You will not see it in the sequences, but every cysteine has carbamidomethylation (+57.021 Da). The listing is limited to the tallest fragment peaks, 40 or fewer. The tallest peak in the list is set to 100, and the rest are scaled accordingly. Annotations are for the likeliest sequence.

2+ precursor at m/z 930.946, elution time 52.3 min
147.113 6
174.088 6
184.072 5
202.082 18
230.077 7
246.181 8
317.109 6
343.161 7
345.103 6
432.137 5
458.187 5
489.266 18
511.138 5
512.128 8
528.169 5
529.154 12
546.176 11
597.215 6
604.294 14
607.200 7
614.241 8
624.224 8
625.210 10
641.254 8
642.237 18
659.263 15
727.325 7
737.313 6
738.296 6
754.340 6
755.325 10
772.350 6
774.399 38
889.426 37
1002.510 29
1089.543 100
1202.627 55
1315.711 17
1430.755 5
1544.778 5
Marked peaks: 147.11 [y1+], 246.18 [y2+], 489.27 [y4+], 604.29 [y5+], 774.40 [y7+], 889.43 [y8+], 1002.51 [y9+], 1089.54 [y10+], 1202.63 [y11+], 1315.71 [y12+], 1544.78 [y14+], 202.08 [b2+], 317.11 [b3+], 432.14 [b4+], 546.18 [b5+], 659.26 [b6+], 772.35 [b7+], 184.07 [b2-H2O+], 528.17 [b5-H2O+], 529.15 [b5-NH3+], 641.25 [b6-H2O+], 642.24 [b6-NH3+], 754.34 [b7-H2O+], 755.33 [b7-NH3+], 174.09 [a2+], 230.08 [internal N(deam)N], 343.16 [internal N(deam)NL], 345.10 [internal DN(deam)N], 458.19 [internal DN(deam)NL]
Sequence: NSDN(deam)NLLSLDGLDNEVK
Confidence: 90%
Also possible: NSDNN(deam)LLSLDGLDNEVK (10%)
The peaks do not settle the modification site.
PTMs: deamidation on N4; Molecular formula: C76H125N21O33; Monoisotopic mass: 1859.8749 Da; Matched intensity: 87%; Source protein: Trafficking protein particle complex subunit 8 (TRAPPC8, Q9Y2L5); Residues: 272-288; Protein's organism: Homo sapiens; Residues whose order the peaks leave open: N1-S2, G11-L12, N14-E15

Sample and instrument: The origin of the sample is Homo sapiens. Protease for the digest: trypsin. Ions fragmented via HCD.